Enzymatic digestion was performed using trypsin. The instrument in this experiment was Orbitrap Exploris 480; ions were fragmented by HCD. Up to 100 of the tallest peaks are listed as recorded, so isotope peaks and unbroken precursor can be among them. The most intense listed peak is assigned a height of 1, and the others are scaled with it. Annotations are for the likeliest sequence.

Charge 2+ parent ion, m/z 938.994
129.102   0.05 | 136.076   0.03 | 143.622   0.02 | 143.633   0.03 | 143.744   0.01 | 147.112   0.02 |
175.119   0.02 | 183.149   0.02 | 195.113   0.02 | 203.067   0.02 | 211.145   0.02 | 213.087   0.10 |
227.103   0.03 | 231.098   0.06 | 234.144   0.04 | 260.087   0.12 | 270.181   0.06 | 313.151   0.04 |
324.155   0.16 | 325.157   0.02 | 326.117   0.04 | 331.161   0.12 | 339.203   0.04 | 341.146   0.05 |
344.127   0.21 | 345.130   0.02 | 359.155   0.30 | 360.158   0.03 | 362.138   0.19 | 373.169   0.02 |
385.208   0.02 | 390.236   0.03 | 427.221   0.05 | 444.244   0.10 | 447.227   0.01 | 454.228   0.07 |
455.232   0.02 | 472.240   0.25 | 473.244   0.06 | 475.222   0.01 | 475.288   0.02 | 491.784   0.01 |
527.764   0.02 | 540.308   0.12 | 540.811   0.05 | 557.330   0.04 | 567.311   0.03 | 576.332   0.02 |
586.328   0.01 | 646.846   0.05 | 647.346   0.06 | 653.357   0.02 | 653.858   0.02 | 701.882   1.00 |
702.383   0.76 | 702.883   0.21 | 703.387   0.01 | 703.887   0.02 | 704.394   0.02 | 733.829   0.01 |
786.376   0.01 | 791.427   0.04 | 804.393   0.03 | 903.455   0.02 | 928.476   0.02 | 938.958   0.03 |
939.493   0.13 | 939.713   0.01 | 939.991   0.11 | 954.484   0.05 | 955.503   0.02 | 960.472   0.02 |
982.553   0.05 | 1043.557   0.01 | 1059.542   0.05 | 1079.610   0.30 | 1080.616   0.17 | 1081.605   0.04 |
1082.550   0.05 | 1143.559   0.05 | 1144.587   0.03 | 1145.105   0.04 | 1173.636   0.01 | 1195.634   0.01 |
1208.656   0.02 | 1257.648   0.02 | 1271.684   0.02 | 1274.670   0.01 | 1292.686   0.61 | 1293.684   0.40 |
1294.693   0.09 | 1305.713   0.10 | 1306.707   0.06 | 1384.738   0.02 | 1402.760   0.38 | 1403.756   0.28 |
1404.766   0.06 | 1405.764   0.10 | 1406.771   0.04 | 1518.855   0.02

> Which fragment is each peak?
129.102 = y1-18 | 147.112 = y1 | 183.149 = int. LP-28 | 195.113 = int. PP | 211.145 = int. LP | 213.087 = b2-18 | 227.103 = int. PE | 231.098 = b2 | 324.155 = int. PPE | 325.157 = int. PPE M+1 | 344.127 = b3-18 | 345.130 = b3-18 M+1 | 362.138 = b3 | 447.227 = a4 | 475.222 = b4 | 475.288 = y5 | 491.784 = y10^2+ | 540.308 = y11^2+ | 540.811 = y11^2+ M+1 | 653.357 = y13^2+ | 653.858 = y13^2+ M+1 | 701.882 = y14^2+ | 702.383 = y14^2+ M+1 | 702.883 = y14^2+ M+2 | 703.387 = y14^2+ M+3 | 982.553 = y10 | 1079.610 = y11 | 1080.616 = y11 M+1 | 1208.656 = y12 | 1305.713 = y13 | 1306.707 = y13 M+1 | 1384.738 = y14-18 | 1402.760 = y14 | 1403.756 = y14 M+1 | 1404.766 = y14 M+2 | 1405.764 = y14 M+3

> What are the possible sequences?
#1 ETMLPPEPPPLAESGAIK (confidence 0.90)

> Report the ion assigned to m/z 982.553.
At m/z 982.553: y10, corresponding to the last 10 residues (PPLAESGAIK), charge 1+.

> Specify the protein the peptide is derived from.
L-glutamate ABC transporter membrane protein / L-asparagine ABC transporter membrane protein / L-glutamine ABC transporter membrane protein / L-aspartate ABC transporter membrane protein (Pden_0795, A1B063), residues 14 to 31.

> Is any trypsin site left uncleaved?
None were missed.